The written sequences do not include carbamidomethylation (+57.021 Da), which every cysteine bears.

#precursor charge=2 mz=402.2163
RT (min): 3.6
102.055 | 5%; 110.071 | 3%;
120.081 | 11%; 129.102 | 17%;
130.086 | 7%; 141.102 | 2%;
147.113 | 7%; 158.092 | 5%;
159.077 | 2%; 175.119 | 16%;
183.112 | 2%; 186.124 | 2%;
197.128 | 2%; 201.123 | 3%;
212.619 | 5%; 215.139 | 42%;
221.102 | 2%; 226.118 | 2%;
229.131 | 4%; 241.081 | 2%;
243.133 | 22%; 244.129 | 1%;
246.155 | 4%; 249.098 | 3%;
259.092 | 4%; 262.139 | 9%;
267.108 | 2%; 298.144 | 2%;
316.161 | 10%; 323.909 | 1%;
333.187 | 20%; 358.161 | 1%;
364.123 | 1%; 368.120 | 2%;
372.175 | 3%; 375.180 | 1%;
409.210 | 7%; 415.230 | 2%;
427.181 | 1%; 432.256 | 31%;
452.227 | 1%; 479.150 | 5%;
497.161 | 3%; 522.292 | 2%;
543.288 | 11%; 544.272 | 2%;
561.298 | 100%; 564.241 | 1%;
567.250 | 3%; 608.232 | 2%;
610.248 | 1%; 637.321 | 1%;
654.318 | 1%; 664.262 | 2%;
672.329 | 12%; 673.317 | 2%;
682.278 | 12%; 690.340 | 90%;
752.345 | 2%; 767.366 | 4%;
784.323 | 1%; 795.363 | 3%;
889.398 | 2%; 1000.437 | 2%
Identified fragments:
m/z 175.119: y1
m/z 246.155: y2
m/z 333.187: y3
m/z 432.256: y4
m/z 561.298: y5
m/z 690.340: y6
m/z 243.133: b2
m/z 372.175: b3
m/z 158.092: y1-NH3
m/z 229.131: y2-NH3
m/z 316.161: y3-NH3
m/z 415.230: y4-NH3
m/z 543.288: y5-H2O
m/z 544.272: y5-NH3
m/z 672.329: y6-H2O
m/z 673.317: y6-NH3
m/z 215.139: a2
m/z 159.077: int(SA)
m/z 241.081: int(EE-H2O)
m/z 259.092: int(EE)
m/z 358.161: int(EEV)
m/z 102.055: immonium E
Rank 1: IEEVSAR (99%)
Modifications: none | Formula: C33H58N10O13 | Calculated monoisotopic mass: 802.4185 Da | Mass error: -0.5 ppm | Intensity explained: 72% | Bonds covered: 6 of 6 | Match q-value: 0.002 | Order not fixed by the main ion series: none

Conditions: Digest: trypsin. The mass spectrometer was Orbitrap Fusion Lumos.